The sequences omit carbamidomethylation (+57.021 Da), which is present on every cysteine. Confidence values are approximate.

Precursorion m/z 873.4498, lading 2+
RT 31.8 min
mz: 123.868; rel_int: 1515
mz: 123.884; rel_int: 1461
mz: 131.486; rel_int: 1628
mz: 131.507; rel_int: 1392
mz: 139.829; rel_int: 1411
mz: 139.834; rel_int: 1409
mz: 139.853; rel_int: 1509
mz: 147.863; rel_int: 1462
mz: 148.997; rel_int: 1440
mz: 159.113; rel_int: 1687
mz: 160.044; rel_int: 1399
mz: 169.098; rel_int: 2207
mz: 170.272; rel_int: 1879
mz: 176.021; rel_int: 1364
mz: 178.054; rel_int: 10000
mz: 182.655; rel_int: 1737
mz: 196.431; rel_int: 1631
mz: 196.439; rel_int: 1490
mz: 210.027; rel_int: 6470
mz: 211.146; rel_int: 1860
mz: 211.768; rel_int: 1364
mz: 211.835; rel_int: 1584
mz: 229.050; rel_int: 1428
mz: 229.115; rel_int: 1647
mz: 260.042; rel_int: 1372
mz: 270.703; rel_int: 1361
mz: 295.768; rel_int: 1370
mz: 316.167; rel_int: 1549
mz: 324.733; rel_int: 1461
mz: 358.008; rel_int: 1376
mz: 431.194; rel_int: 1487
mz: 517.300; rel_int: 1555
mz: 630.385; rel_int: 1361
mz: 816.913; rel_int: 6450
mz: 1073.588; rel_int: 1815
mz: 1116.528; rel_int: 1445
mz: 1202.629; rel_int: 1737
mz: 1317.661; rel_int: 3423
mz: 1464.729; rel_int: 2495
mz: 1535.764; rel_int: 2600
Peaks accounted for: 517.300: y4, 630.385: y5, 1073.588: y9, 1202.629: y10, 1317.661: y11, 1464.729: y12, 1535.764: y13, 816.913: y14(2+), 211.146: b2, 1116.528: b10, 316.167: internal-PAF, 431.194: internal-PAFD
Sequence: IPAFDETDNILEQLK, 99%
Elemental formula: C78H124N18O27
Share of listed intensity explained: 33%
Cleavages seen: 8 of 14
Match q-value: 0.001
Precursor neutral mass: 1744.885 Da

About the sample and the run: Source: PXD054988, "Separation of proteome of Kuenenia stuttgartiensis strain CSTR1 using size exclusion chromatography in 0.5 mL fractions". Species: Candidatus Kuenenia stuttgartensis. Conditions of this sample: run type: fraction series; strain: CSTR1; material: cell extract; extract: size exclusion fraction F17 (0.5 mL); fraction: F17. Proteolysis was carried out with trypsin. Mass spectrometer Orbitrap Fusion, fragmentation HCD.